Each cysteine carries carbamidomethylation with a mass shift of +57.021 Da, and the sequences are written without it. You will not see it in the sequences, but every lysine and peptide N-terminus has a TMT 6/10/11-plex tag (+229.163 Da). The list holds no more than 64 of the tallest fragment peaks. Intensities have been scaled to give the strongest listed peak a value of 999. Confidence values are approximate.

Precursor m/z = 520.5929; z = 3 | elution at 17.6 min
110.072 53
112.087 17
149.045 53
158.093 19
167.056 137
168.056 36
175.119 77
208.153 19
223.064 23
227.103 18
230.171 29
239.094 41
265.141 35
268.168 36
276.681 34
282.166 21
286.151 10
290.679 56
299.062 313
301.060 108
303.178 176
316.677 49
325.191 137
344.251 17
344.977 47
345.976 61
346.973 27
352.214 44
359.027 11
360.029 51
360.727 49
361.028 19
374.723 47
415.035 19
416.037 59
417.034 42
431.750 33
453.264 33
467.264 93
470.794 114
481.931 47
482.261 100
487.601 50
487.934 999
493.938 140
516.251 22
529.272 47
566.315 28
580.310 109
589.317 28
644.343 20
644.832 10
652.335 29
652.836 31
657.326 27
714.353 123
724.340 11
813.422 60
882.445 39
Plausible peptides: {"RGHS[Phospho]VGGAPEQR": "firm"}
Formula: C58[13C]4H104N22[15N]O22P
Matched intensity: 54%
Bond coverage: 7 of 11
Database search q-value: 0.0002
Source protein: Protein Atg16l2 (Atg16l2, Q6KAU8)
Location: 305-316
Protein's organism: Mus musculus
Precursor neutral mass: 1558.757 Da
Interpreted peaks:
110.072 53 imm(H)
112.087 17 imm(R-NH3)
149.045 53 ?
158.093 19 y1-NH3
167.056 137 ?
168.056 36 ?
175.119 77 y1
208.153 19 ?
223.064 23 ?
227.103 18 int PE
230.171 29 whole tag
239.094 41 ?
265.141 35 y4++
268.168 36 ?
276.681 34 ?
282.166 21 b3-NH3++
286.151 10 y2-NH3
290.679 56 b3++
299.062 313 ?
301.060 108 ?
303.178 176 y2
316.677 49 ?
325.191 137 b4-H3PO4++
344.251 17 ?
344.977 47 ?
345.976 61 ?
346.973 27 ?
352.214 44 ?
359.027 11 ?
360.029 51 ?
360.727 49 ?
361.028 19 ?
374.723 47 b5-H3PO4++
415.035 19 ?
416.037 59 ?
417.034 42 ?
431.750 33 b7-H3PO4++
453.264 33 ?
467.264 93 b8-H3PO4++
470.794 114 ?
481.931 47 ?
482.261 100 ?
487.601 50 ?
487.934 999 precursor-H3PO4+++
493.938 140 ?
516.251 22 b8++
529.272 47 y4
566.315 28 ?
580.310 109 b10-H3PO4++
589.317 28 ?
644.343 20 b11-H3PO4++
644.832 10 ?
652.335 29 ?
652.836 31 ?
657.326 27 y6
714.353 123 y7
724.340 11 ?
813.422 60 y8
882.445 39 y9-H3PO4

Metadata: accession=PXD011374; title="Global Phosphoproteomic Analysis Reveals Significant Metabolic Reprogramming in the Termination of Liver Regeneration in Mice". Species: Mus musculus. Sample conditions: material: liver; extract: phosphopeptides (IMAC enrichment). Peptides were generated by digestion with trypsin. Mass spectrometer Q Exactive Plus, fragmentation HCD.